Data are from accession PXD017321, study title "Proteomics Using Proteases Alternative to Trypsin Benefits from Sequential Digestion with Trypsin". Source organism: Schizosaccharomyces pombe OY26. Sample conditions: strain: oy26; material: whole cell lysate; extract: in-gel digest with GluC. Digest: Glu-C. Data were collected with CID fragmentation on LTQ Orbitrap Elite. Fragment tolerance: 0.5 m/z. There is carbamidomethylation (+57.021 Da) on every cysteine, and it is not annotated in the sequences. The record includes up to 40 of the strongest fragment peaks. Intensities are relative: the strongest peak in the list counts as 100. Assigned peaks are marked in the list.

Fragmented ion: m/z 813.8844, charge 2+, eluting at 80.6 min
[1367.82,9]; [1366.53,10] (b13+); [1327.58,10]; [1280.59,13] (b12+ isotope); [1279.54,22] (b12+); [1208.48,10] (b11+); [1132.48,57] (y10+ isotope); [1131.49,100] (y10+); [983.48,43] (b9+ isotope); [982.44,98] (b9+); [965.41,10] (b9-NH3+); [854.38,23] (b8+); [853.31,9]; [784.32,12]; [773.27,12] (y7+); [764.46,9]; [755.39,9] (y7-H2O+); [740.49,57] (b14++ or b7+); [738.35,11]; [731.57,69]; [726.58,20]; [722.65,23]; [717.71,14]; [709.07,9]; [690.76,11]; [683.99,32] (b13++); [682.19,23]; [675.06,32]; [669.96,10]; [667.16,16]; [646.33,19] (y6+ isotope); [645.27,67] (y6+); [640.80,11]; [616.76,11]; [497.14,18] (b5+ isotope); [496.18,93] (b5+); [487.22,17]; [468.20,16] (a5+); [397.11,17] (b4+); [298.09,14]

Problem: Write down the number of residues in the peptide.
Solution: Peptide length = 15 residues.

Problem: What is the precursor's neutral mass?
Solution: M = (m/z − 1.00728) × 2 = 1625.754 Da.

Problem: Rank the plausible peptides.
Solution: AGHMVPFNQPEASLE
Est. probability: 0.99

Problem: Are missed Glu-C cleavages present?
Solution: Cleavage did not occur after E11; the total is 1.

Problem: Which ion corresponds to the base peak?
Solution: That peak, m/z 1131.49, is y10+: the last 10 residues (PFNQPEASLE), charge 1+.

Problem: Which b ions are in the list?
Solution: b4, b5, b8, b9, b11, b12 and b13.